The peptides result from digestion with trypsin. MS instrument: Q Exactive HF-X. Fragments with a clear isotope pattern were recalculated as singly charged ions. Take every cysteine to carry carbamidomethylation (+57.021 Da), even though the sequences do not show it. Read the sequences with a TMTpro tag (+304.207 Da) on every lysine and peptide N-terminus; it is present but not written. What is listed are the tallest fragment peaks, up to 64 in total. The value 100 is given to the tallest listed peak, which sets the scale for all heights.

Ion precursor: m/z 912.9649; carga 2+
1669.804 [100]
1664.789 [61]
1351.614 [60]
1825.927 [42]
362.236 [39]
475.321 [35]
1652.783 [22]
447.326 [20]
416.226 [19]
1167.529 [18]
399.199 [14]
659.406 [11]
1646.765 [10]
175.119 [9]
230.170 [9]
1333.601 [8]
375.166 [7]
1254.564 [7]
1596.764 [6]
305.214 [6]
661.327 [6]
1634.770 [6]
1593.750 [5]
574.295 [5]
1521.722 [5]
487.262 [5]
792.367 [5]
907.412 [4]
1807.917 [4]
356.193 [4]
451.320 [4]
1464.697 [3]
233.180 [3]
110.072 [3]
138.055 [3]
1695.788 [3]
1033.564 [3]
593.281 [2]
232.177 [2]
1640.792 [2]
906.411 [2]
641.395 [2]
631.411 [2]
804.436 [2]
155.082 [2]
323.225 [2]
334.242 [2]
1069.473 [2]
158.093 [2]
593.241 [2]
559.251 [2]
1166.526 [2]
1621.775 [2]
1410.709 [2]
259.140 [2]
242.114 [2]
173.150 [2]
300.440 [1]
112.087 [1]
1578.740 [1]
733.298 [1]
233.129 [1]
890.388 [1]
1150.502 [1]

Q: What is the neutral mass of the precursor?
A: Evaluating 2 × (m/z − 1.00728) gives 1823.915 Da.

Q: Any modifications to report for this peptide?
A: No, none to report.

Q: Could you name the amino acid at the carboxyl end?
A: Arginine (R).

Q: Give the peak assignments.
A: 175.119 = y1 +R | 416.226 = y4 +PGS | 487.262 = y5 +A | 574.295 = y6 +S | 661.327 = y7 +S | 792.367 = y8 +M | 906.411 = y9 +N | 1069.473 = y10 +Y | 1166.526 = y11 +P | 362.236 = b1 +G | 475.321 = b2 +L | 659.406 = b4 +PS | 1033.564 = b7 +PYN | 158.093 = y1-NH3 | 399.199 = y4-NH3 | 641.395 = b4-H2O | 334.242 = a1 | 447.326 = a2 | 631.411 = a4 | 242.114 = internal-PGS | 375.166 = internal-PYN | 559.251 = internal-PSPYN | 593.241 = internal-PYNMS | 112.087 = imm. R-NH3 | 305.214 = intact tag

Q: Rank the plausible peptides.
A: GLPSPYNMSSAPGSR
Estimated confidence: 0.99
Could also be: -

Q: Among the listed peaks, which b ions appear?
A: b1, b2, b4 and b7.

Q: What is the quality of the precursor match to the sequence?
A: That is an error of -0.5 ppm, since the calculated m/z is 912.9653.

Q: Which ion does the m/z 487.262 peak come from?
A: Assignment for m/z 487.262: y5, i.e. the last 5 residues (APGSR), charge 1+.

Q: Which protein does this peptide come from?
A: Desmoplakin (DSP, P15924), residues 2812 to 2826.